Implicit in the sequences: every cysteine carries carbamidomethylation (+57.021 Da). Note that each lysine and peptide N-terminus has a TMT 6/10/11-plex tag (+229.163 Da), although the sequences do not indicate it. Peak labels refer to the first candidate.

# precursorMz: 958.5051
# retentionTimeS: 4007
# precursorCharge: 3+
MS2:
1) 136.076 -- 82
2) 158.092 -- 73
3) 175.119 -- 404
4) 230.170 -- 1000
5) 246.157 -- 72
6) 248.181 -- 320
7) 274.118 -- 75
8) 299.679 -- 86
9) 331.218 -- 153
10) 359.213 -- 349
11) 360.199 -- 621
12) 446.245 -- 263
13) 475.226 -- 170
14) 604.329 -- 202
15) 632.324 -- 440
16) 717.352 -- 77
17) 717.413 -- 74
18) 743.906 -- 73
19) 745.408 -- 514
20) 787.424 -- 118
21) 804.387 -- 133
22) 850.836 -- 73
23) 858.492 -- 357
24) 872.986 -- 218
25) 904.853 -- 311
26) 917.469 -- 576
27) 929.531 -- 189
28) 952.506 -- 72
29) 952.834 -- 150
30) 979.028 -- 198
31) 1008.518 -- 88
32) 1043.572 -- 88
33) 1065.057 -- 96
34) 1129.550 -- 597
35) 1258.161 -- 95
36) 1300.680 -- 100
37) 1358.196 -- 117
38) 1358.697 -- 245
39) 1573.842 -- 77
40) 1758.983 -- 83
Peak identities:
| m/z | ion |
|---|---|
| 175.119 | y1 |
| 246.157 | y2 |
| 360.199 | y3 |
| 475.226 | y4 |
| 717.352 | y6 |
| 804.387 | y7 |
| 917.469 | y8 |
| 1129.550 | y10 |
| 743.906 | y11(2+) |
| 1573.842 | y12 |
| 787.424 | y12(2+) |
| 1008.518 | y16(2+) |
| 1065.057 | y17(2+) |
| 1258.161 | y20(2+) |
| 359.213 | b1 |
| 446.245 | b2 |
| 632.324 | b3 |
| 745.408 | b4 |
| 858.492 | b5 |
| 929.531 | b6 |
| 1043.572 | b7 |
| 1300.680 | b9 |
| 872.986 | b11(2+) |
| 979.028 | b13(2+) |
| 158.092 | y1-17 |
| 331.218 | a1 |
| 604.329 | a3 |
| 717.413 | a4 |
| 952.506 | prec-18(3+) |
| 952.834 | prec-17(3+) |
| 274.118 | internal SW |
| 230.170 | tag ion |
Peptide matches:
  ESWILANQESKPDLSLEDNAR, probability 0.99
Elemental formula: C119[13C]8H203N31[15N]2O42
Calculated monoisotopic mass: 2872.4972 Da
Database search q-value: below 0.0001
Neutral mass: 2872.493 Da

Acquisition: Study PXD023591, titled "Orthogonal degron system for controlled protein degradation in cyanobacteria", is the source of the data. Organism of origin: Synechococcus elongatus PCC 7942 = FACHB-805. Sample details: strain: PCC 7942; method: TMT labelling, nanoLC-MS/MS Q Exactive HF-X, HCD DDA; mixed conditions: uninduced, 2 h induced, 4 h induced degron system (3 replicates each). Proteolytic enzyme: trypsin.